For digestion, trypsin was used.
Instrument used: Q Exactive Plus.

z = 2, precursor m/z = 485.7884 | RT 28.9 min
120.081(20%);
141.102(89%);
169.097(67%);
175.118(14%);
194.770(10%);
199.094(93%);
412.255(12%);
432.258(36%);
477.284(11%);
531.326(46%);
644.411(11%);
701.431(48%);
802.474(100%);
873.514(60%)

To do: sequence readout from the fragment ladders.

Given a precursor m/z of 485.7884 and a charge of 2+, the neutral mass equals 969.562 Da.

The y ladder begins at 19.018 (water plus a proton) and is read from the C-terminus:
y1 175.118: +156.100 = R
y ion 432.258: +257.140 = possibly E + K, or R + T
y ion 531.326: +99.068 = V
y ion 644.411: +113.085 = L/I
y ion 701.431: +57.020 = G
y ion 802.474: +101.043 = T
y ion 873.514: +71.040 = A
From: last y ion; to: whole peptide (MH+); difference: 97.06 = P

So far the sequence reads PATGLV{257.140}R, with masses in place of the unread parts. Leu and Ile weigh the same, so both are written L.

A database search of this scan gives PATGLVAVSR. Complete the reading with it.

The gap of 257.140 is AVS, calculated 257.138.
Its calculated mass is 969.561 Da, and the precursor gives 969.562.

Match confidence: 99%
Peak assignments: 141.102 = a2, 169.097 = b2, 175.118 = y1, 432.258 = y4, 531.326 = y5, 644.411 = y6, 701.431 = y7, 802.474 = y8, 873.514 = y9